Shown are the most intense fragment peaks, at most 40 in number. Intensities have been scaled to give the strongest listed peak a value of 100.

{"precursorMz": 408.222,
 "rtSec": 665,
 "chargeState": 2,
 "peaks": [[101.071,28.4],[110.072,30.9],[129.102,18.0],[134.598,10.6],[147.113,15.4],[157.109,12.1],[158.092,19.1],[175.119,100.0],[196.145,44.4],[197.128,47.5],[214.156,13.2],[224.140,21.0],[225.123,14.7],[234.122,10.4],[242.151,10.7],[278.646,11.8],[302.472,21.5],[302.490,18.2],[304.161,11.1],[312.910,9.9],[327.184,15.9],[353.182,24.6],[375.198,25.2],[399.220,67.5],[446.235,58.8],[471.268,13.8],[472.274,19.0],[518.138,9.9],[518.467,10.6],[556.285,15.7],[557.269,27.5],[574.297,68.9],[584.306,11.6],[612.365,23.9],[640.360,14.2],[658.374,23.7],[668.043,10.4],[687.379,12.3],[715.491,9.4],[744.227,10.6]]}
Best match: QLQAAER
Confidence: 0.99
Also possible: none found
Modified residues: none
Molecular formula: C33H58N12O12
Taxon: Homo sapiens
Neutral mass: 814.429 Da
Residues the ladder does not order: none
Peak annotations:
| m/z | ion |
|---|---|
| 101.071 | a(1)+ |
| 157.109 | y(1)-H2O+ |
| 158.092 | y(1)-NH3+ |
| 175.119 | y(1)+ |
| 214.156 | a(2)+ |
| 224.140 | b(2)-H2O+ |
| 225.123 | b(2)-NH3+ |
| 242.151 | b(2)+ |
| 278.646 | y(5)-H2O++ |
| 304.161 | y(2)+ |
| 353.182 | b(3)-NH3+ |
| 375.198 | y(3)+ |
| 399.220 | prec-H2O++ |
| 446.235 | y(4)+ |
| 556.285 | y(5)-H2O+ |
| 557.269 | y(5)-NH3+ |
| 574.297 | y(5)+ |
| 687.379 | y(6)+ |

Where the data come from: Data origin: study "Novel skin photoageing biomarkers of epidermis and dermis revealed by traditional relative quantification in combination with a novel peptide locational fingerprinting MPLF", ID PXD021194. The sample was sourced from Homo sapiens. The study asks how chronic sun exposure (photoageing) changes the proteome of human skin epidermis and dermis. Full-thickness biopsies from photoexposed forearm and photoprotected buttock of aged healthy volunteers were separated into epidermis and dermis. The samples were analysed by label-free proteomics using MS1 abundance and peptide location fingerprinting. The protease here was trypsin. Instrument for these spectra: Q Exactive.